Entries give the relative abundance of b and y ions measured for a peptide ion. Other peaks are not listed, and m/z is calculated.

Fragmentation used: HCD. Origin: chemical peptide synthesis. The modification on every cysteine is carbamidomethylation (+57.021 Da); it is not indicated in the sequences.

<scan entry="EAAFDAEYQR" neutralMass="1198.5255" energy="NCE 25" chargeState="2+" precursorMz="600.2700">
<mass>781.348 666.321 928.416 999.453 595.283 466.241 201.087 272.124 464.712 303.178 175.119 500.230 534.219 419.193 1070.490 605.257 535.749 734.299 333.664 897.362 1025.421 391.177</mass>
<rel>1.00 0.56 0.45 0.32 0.32 0.29 0.26 0.24 0.17 0.09 0.09 0.07 0.04 0.03 0.02 0.01 0.01 0.01 0.01 0.01 0.01 0.01</rel>
<label>"y6" "y5" "y7" "y8" "y4" "y3" "b2" "b3" "y7²⁺" "y2" "y1" "y8²⁺" "b5" "b4" "y9" "b6" "y9²⁺" "b7" "y5²⁺" "b8" "b9" "y6²⁺"</label>
</scan>

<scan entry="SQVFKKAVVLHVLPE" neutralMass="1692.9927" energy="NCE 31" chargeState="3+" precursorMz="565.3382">
<mass>245.113 668.909 619.374 725.451 216.098 315.166 358.197 148.060 739.958 1100.683 462.235 987.599 718.425 616.890 888.530 806.477 789.462 550.845 690.424 707.409 395.235 905.545 444.769 494.303</mass>
<rel>1.00 0.37 0.29 0.25 0.20 0.08 0.04 0.03 0.01 0.01 0.01 0.01 0.01 0.01 0.01 0.01 0.01 0.01 0.01 0.01 0.01 0.01 0.01 0.01</rel>
<label>"y2" "b12²⁺" "b11²⁺" "b13²⁺" "b2" "b3" "y3" "y1" "y13²⁺" "b10" "b4" "b9" "b6" "y11²⁺" "b8" "y7" "b7" "b10²⁺" "y12²⁺" "y6" "b7²⁺" "y8" "b8²⁺" "b9²⁺"</label>
</scan>

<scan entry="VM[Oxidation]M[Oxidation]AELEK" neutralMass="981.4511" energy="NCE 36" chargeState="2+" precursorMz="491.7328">
<mass>147.113 589.319 389.239 736.355 276.155 247.111 518.282 442.199 883.390 368.681 394.146 594.226 465.184 707.310</mass>
<rel>1.00 0.93 0.66 0.66 0.56 0.56 0.54 0.25 0.21 0.15 0.15 0.12 0.10 0.01</rel>
<label>"y1" "y5" "y3" "y6" "y2" "b2" "y4" "y7²⁺" "y7" "y6²⁺" "b3" "b5" "b4" "b6"</label>
</scan>

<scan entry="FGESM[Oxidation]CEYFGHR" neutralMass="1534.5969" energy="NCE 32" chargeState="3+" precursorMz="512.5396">
<mass>516.268 369.199 175.119 679.331 205.097 694.772 601.740 968.404 312.178 808.374 558.224 258.638 334.140 484.706 340.169</mass>
<rel>1.00 0.94 0.67 0.62 0.51 0.36 0.29 0.27 0.23 0.22 0.15 0.11 0.10 0.08 0.05</rel>
<label>"y4" "y3" "y1" "y5" "b2" "y11²⁺" "y9²⁺" "y7" "y2" "y6" "y8²⁺" "y4²⁺" "b3" "y7²⁺" "y5²⁺"</label>
</scan>

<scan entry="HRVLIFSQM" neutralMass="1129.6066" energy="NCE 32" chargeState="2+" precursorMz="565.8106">
<mass>619.404 766.472 506.320 150.058 853.504 383.740 427.256 981.563 310.206 278.117 365.149 491.285 837.454 393.236</mass>
<rel>1.00 0.80 0.45 0.43 0.42 0.33 0.30 0.27 0.18 0.16 0.13 0.11 0.10 0.08</rel>
<label>"b5" "b6" "b4" "y1" "b7" "b6²⁺" "b7²⁺" "b8" "b5²⁺" "y2" "y3" "b8²⁺" "y7" "b3"</label>
</scan>

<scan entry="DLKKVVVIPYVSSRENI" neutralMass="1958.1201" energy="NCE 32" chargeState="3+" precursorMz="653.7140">
<mass>1064.537 804.421 705.353 532.772 967.484 895.598 782.513 229.118 618.321 683.445 132.102 584.377 448.302 578.360 496.829 589.314 391.760 1155.714 485.308</mass>
<rel>1.00 0.74 0.72 0.70 0.43 0.39 0.26 0.14 0.14 0.14 0.11 0.09 0.07 0.06 0.05 0.05 0.04 0.04 0.03</rel>
<label>"y9" "y7" "y6" "y9²⁺" "y8" "b8" "b7" "b2" "y5" "b6" "y1" "b5" "b8²⁺" "b10²⁺" "b9²⁺" "y10²⁺" "b7²⁺" "b10" "b4"</label>
</scan>